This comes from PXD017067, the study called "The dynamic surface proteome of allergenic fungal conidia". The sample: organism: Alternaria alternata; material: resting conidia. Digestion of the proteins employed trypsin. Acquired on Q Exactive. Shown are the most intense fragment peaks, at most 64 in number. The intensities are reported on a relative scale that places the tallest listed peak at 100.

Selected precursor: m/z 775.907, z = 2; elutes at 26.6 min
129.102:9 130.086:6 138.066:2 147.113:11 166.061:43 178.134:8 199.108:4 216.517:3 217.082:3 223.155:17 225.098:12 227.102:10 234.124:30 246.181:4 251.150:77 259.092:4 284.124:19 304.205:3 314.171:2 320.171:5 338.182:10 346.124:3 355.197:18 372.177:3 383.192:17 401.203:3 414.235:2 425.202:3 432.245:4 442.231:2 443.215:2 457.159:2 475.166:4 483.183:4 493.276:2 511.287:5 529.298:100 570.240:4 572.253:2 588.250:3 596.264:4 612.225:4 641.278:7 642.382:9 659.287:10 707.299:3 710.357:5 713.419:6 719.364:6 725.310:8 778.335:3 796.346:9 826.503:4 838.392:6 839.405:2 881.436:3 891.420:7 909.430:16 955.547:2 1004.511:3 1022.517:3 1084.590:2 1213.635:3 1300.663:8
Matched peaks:
| m/z | ion |
|---|---|
| 529.298 | y5 |
| 251.150 | b2 |
| 284.124 | int PEG |
| 223.155 | a2 |
| 383.192 | int PEGV |
| 909.430 | b8 |
| 225.098 | int HS |
| 147.113 | y1 |
| 227.102 | int PE |
| 338.182 | b3 |
| 129.102 | y1-H2O |
| 642.382 | y6 |
| 1300.663 | y12 |
| 725.310 | b6 |
| 891.420 | b8-H2O |
| 130.086 | y1-NH3 |
| 713.419 | y7 |
| 719.364 | y13^2+ |
| 838.392 | b7 |
| 511.287 | y5-H2O |
| 710.357 | y13-H2O^2+ |
| 320.171 | b3-H2O |
| 432.245 | y4 |
| 475.166 | int SEEE |
| 826.503 | y8 |
| 259.092 | int EE |
| 199.108 | int PE-CO |
| 596.264 | b5 |
| 246.181 | y2 |
| 483.183 | int HSEE |
| 1022.517 | b9 |
| 346.124 | int SEE |
| 707.299 | b6-H2O |
| 1213.635 | y11 |
| 372.177 | int EEL |
| 1004.511 | b9-H2O |
| 217.082 | int SE |
| 881.436 | a8 |
| 443.215 | int EELA |
| 955.547 | y9 |
| 314.171 | int ELA |
| 1084.590 | y10 |
| 414.235 | y4-H2O |
Matches:
- IHSEEELAIPEGVK (confidence 0.99)
PTMs: none | Formula: C68H111N17O24 | Calculated mass: 1549.7988 Da | Share of listed intensity explained: 73% | Bond coverage: 12 of 13 | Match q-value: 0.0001 | Source protein: Ribosomal protein L6 (AA0117_g6418, A0A177DJV1) | Residues the ladder does not order: E11-G12